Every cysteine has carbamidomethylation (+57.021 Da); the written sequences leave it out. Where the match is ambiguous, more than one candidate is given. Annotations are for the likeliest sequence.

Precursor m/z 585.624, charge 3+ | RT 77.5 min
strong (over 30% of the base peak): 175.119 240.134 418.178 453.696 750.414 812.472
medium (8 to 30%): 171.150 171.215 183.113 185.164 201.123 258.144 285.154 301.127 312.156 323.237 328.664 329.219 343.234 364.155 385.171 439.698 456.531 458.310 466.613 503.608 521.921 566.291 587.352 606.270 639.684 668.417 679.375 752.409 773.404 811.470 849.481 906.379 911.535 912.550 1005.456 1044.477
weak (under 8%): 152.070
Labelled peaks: {"175.119": "y1 +R", "458.310": "y4 +ALV", "587.352": "y5 +E", "750.414": "y6 +Y", "849.481": "y7 +V", "301.127": "b2 +YH", "418.178": "b7++", "906.379": "b8 +A", "453.696": "b8++", "1005.456": "b9 +V"}
Peptide: YHPHGDQAVYEALVR
Confidence: 0.99
PTMs: none | Formula: C79H115N23O23 | Explained intensity: 40% | Bonds covered: 7 of 14 | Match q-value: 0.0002 | Source protein: Type 2 topoisomerase subunit A (gyrA, O67108) | Protein positions: 76-90 | Taxon: Aquifex aeolicus

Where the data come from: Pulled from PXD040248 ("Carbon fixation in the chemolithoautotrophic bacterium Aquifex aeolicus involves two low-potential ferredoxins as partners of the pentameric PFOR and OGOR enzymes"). The sample is from Aquifex aeolicus. Recorded for this sample: strain: VF5; material: cells; medium: SME mineral medium with H2/CO2 and thiosulfate; time: late exponential phase; extract: soluble fraction. The proteins had been digested by trypsin. The peptide ions were fragmented by HCD; the mass spectrometer was Q Exactive.